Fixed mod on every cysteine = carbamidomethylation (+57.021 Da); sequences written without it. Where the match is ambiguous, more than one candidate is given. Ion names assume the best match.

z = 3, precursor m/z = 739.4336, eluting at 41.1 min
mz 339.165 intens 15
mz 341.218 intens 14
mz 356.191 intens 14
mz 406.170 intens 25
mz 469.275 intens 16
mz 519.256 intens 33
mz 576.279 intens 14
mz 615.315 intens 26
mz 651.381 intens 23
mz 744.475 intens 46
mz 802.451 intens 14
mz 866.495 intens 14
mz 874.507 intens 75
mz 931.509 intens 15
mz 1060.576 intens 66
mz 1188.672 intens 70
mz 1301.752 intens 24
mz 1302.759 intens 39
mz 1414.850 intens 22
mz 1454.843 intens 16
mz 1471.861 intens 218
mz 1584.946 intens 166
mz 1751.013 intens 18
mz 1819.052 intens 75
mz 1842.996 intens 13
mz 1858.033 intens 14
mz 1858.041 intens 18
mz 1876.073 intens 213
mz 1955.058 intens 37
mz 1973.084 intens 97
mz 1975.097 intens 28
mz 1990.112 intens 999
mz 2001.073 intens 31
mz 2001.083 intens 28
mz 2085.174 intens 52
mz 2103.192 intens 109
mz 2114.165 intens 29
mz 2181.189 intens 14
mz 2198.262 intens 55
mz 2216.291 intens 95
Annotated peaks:
- 744.48: y6
- 1060.58: y9
- 1188.67: y10
- 1301.75: y11
- 651.38: y11^2+
- 1414.85: y12
- 1471.86: y13
- 1584.95: y14
- 874.51: y15^2+
- 1819.05: y16
- 1876.07: y17
- 1990.11: y18
- 2103.19: y19
- 341.22: b3
- 469.28: b5
- 802.45: b8
- 1454.84: y13-NH3
- 1858.04: y17-H2O
- 1973.08: y18-NH3
- 2085.17: y19-H2O
- 615.32: b6-NH3
- 2216.29: p
- 356.19: internal-INGA
- 406.17: internal-NGAY
First choice: LINGAYIGILKSNDQTIVRK
Assignment confidence: 99%
Next best: none found
Modified residues: none
Matched intensity: 86%
Bonds covered: 12 of 19
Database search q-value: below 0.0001
Species: Chryseobacterium nematophagum
Order not fixed by the main ion series: S12-D14, Q15-K20

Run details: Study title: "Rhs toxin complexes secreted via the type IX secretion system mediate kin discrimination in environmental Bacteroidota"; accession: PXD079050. The sample is from Chryseobacterium nematophagum. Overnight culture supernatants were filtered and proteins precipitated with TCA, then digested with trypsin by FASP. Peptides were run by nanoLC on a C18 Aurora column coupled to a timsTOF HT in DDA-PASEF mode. Sample conditions: material: culture supernatant (secreted proteins); genotype: wild type; time: overnight culture; extract: TCA precipitation. Proteins were proteolysed with trypsin. For these measurements the instrument was timsTOF HT.